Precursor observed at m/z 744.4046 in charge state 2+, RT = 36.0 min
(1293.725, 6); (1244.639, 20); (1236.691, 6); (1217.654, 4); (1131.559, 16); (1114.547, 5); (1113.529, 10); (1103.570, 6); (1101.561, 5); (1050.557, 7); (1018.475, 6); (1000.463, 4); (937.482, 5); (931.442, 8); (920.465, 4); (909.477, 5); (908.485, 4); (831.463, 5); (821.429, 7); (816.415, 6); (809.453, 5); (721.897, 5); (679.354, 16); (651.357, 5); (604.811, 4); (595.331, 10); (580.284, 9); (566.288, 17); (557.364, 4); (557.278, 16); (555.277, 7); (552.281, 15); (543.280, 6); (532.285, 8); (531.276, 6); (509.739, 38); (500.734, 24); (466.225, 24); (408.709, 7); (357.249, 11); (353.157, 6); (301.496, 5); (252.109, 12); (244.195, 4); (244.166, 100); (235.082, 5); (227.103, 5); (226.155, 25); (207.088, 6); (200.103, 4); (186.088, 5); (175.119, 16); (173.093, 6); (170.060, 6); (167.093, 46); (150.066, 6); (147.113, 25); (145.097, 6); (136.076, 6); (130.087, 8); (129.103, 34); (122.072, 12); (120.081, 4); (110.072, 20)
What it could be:
* H[+57.0215]GTLNVHDSLLPK - medium, 75%
* [+57.0215]-HGTLNVHDSLLPK - very low, 15%
Positional isomers that this scan does not fully resolve.
Protein: Methionyl-tRNA formyltransferase (OGH68_30800, A0ABY6IEU9); Species: Streptomyces peucetius; Neutral mass: 1486.795 Da
Peak labels for the leading candidate:
* 110.072 = H immonium
* 129.103 = y1-H2O
* 130.087 = y1-NH3
* 147.113 = y1
* 167.093 = a1
* 226.155 = y2-H2O
* 244.166 = y2
* 252.109 = b2
* 353.157 = b3
* 357.249 = y3
* 408.709 = b7²⁺
* 466.225 = b8²⁺
* 500.734 = b9-H2O²⁺
* 509.739 = b9²⁺
* 557.278 = b10-H2O²⁺
* 557.364 = y5
* 566.288 = b10²⁺
* 580.284 = b5
* 651.357 = a6
* 679.354 = b6
* 809.453 = y7
* 816.415 = b7
* 931.442 = b8
* 1000.463 = b9-H2O
* 1018.475 = b9
* 1113.529 = b10-H2O
* 1114.547 = b10-NH3
* 1131.559 = b10
* 1236.691 = y11
* 1244.639 = b11
* 1293.725 = y12

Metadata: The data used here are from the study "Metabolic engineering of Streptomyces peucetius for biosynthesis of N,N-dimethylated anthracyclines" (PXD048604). Species sampled: Streptomyces peucetius subsp. caesius. Enzyme used for proteolysis: trypsin. For these measurements the instrument was Q Exactive HF and fragmentation was done by HCD.